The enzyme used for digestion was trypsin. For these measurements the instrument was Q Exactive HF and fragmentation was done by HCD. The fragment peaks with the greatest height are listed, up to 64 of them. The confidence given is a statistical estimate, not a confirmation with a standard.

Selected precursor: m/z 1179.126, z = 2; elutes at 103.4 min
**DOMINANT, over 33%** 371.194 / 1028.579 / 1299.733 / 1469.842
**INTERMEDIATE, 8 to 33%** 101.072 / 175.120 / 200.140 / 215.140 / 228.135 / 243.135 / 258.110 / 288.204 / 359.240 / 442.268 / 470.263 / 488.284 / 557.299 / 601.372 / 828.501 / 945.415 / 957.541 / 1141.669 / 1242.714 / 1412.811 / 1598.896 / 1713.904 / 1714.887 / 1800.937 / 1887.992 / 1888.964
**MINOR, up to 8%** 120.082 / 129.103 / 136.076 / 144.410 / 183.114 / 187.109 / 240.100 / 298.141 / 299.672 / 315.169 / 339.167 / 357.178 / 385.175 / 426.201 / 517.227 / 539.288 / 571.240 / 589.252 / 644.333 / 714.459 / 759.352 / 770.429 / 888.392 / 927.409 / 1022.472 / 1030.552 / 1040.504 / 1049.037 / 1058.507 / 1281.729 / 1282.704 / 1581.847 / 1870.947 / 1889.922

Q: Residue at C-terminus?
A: Arginine (R)

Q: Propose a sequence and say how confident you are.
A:
1) LEQVSSDEGIGTLAENLLEALR	99%

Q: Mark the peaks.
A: imm Q 101.072, y1 175.120, VS internal 187.109, QV-CO internal 200.140, a2 215.140, QV internal 228.135, EQ-H2O internal 240.100, b2 243.135, EQ internal 258.110, y2 288.204, QVS internal 315.169, EQV-H2O internal 339.167, EQV internal 357.178, y3 359.240, b3 371.194, a4 442.268, b4 470.263, y4 488.284, b5-H2O 539.288, b5 557.299, y5 601.372, b6 644.333, y6 714.459, b7 759.352, y7 828.501, b8 888.392, b9-H2O 927.409, b9 945.415, y8 957.541, y9 1028.579, b10-H2O 1040.504, y20-H2O^2 1049.037, b10 1058.507, y10 1141.669, y11 1242.714, y12-H2O 1281.729, y12-NH3 1282.704, y12 1299.733, y13 1412.811, y14 1469.842, y15-NH3 1581.847, y15 1598.896, y16 1713.904, y17 1800.937, y18-NH3 1870.947, y18 1887.992